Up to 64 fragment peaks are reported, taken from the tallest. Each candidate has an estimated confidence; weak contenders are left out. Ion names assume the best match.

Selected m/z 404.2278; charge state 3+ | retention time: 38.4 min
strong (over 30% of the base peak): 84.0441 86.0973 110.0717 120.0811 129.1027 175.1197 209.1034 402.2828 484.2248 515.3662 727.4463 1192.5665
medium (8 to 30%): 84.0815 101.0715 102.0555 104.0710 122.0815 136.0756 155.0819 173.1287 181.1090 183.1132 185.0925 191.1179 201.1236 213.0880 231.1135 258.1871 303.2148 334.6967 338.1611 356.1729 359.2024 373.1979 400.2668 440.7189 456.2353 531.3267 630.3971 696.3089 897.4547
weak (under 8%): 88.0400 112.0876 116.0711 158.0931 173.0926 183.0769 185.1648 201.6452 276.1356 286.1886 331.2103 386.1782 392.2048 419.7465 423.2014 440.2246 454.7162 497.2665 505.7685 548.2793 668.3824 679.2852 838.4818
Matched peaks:
* 175.1197 = y1
* 303.2148 = y2
* 402.2828 = y3
* 201.6452 = y3(2+)
* 515.3662 = y4
* 258.1871 = y4(2+)
* 630.3971 = y5
* 727.4463 = y6
* 209.1034 = b2
* 356.1729 = b3
* 484.2248 = b4
* 696.3089 = b6
* 158.0931 = y1-NH3
* 286.1886 = y2-NH3
* 838.4818 = y7-NH3
* 419.7465 = y7-NH3(2+)
* 338.1611 = b3-H2O
* 679.2852 = b6-NH3
* 181.1090 = a2
* 456.2353 = a4
* 185.0925 = PD-CO internal
* 213.0880 = PD internal
* 276.1356 = FQ internal
* 84.0441 = Q-NH3 immonium
* 84.0815 = K-NH3 immonium
* 86.0973 = L/I immonium
* 88.0400 = D immonium
* 101.0715 = Q immonium
* 110.0717 = H immonium
* 112.0876 = R-NH3 immonium
* 120.0811 = F immonium
Rank 1: HAFQPDLVKR
Conf.: 99%
Modifications: none
Elemental formula: C55H87N17O14
Monoisotopic mass: 1209.6618 Da
Precursor error: -0.2 ppm
Bonds covered: 8 of 9
Precursor neutral mass: 1209.662 Da

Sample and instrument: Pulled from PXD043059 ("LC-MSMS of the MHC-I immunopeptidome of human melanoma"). The sample is from Homo sapiens. The sample: extract: MHC class I immunoprecipitated peptides. The samples were not digested with a protease. The peptides were measured on orbitrap.